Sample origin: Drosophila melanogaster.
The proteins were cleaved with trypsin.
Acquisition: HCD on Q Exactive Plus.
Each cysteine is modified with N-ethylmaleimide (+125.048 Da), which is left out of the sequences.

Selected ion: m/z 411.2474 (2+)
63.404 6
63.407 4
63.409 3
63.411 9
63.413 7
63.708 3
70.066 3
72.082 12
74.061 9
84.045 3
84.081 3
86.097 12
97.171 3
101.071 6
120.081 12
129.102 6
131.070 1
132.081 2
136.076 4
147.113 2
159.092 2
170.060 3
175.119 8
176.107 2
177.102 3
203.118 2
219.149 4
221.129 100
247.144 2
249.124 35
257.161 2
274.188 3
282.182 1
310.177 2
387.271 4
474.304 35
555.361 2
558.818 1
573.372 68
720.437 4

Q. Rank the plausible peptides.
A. TFVSLVR
Confidence: 99%

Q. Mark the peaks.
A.
72.082  imm. V
74.061  a1
86.097  imm. L/I
120.081  imm. F
175.119  y1
219.149  internal FV-28
221.129  a2
247.144  internal FV
249.124  b2
257.161  y2-17
274.188  y2
387.271  y3
474.304  y4
555.361  y5-18
573.372  y5
720.437  y6

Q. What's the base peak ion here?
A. The ion a2 accounts for m/z 221.129: the first 2 residues (TF), charge 1+, minus CO.

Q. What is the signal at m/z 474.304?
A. Assignment for m/z 474.304: y4, i.e. the last 4 residues (SLVR), charge 1+.

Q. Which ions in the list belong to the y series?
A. y1, y2, y3, y4, y5 and y6.

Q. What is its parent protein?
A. U5 small nuclear ribonucleoprotein 200 kDa helicase (Brr2, Q9VUV9), residues 604 to 610.